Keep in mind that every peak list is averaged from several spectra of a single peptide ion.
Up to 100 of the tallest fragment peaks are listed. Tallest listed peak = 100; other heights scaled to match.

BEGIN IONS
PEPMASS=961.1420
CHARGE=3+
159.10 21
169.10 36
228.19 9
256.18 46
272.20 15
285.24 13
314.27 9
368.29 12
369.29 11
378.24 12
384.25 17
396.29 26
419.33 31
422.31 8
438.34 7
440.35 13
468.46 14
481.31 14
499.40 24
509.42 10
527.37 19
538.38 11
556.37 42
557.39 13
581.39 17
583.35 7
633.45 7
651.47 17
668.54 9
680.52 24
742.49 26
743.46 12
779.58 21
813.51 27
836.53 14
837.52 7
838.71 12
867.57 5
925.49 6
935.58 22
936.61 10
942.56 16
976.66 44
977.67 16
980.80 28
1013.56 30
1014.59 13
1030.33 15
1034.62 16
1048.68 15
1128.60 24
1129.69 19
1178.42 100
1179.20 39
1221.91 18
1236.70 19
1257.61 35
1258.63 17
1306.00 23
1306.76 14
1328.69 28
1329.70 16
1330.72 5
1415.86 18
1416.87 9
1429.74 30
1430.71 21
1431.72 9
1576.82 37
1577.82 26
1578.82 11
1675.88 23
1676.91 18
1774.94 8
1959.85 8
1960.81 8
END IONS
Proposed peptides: {"TGLPASPGAAVGQVVFTAEDAEAWHSQGK": "99%"}
PTMs: none | Molecular formula: C127H193N35O42 | Explained intensity: 57% | From protein: Pyruvate, phosphate dikinase 1, chloroplastic (PPDK1, P11155) | Stretches of unproven order: T1-L3, P4-A5, P7-A10, G12-Q13, S26-K29
Interpreted peaks: 272.20: b3 | 314.27: y3-H2O | 419.33: y4 | 422.31: b5-H2O | 440.35: b5 | 499.40: a6 | 509.42: b6-H2O | 527.37: b6 | 538.38: y5-H2O | 556.37: y5 | 557.39: y5 M+1 | 742.49: y6 | 743.46: y6 M+1 | 813.51: y7 | 838.71: y15++ or y25+++ | 925.49: y8-NH3 | 942.56: y8 | 980.80: y18++ | 1013.56: y9 | 1014.59: y9 M+1 | 1030.33: y19++ | 1128.60: y10 | 1178.42: y23++ | 1221.91: y24++ | 1257.61: y11 | 1258.63: y11 M+1 | 1306.00: y26++ | 1328.69: y12 | 1329.70: y12 M+1 | 1429.74: y13 | 1430.71: y13 M+1 | 1576.82: y14 | 1577.82: y14 M+1 | 1675.88: y15 | 1676.91: y15 M+1 | 1774.94: y16 | 1959.85: y18 | 1960.81: y18 M+1

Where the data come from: This one is from Zea mays. MS2 fragmentation method: HCD. MS2 resolution: low (0.5 m/z tolerance).